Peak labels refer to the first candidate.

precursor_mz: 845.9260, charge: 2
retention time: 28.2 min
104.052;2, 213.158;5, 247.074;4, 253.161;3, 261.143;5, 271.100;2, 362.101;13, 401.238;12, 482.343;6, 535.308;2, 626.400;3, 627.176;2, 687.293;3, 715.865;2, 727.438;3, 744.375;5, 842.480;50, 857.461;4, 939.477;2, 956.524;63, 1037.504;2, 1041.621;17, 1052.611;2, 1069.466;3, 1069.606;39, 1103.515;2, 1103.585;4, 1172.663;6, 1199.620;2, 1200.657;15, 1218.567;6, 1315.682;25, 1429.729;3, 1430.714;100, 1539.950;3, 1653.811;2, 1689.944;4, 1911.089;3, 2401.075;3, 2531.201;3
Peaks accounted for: 261.143 -> y2; 213.158 -> b2; 482.343 -> b4; 626.400 -> b6; 727.438 -> b7; 842.480 -> b8; 956.524 -> b9; 1069.606 -> b10; 535.308 -> b10++; 1200.657 -> b11; 1315.682 -> b12; 1430.714 -> b13; 715.865 -> b13++; 939.477 -> b9-NH3; 1052.611 -> b10-NH3; 1041.621 -> a10; 1172.663 -> a11; 247.074 -> internal MD; 362.101 -> internal MDD; 104.052 -> immonium M
ID: IVLRGSTDNLMDDIE, probability 0.99
Modifications: none
Molecular formula: C70H119N19O27S
Calculated monoisotopic mass: 1689.8244 Da
Share of listed intensity explained: 84%
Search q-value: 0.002
Protein's organism: Homo sapiens
Observed mass: 1689.837 Da
Order not fixed by the main ion series: I1-V2, L3-R4, G5-S6, I14-E15

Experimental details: The sample under study is from Homo sapiens. Sample details: run type: fraction series; strain: IHW09063; material: HLA-homozygous B lymphoblastoid cells; medium: RPMI with 15% fetal bovine serum and sodium pyruvate; extract: HLA-DQ-bound peptides (SPVL3 antibody affinity eluate); fraction: RP-HPLC fraction 22. Enzyme: none (no digestion step). Spectra were acquired on TripleTOF 5600.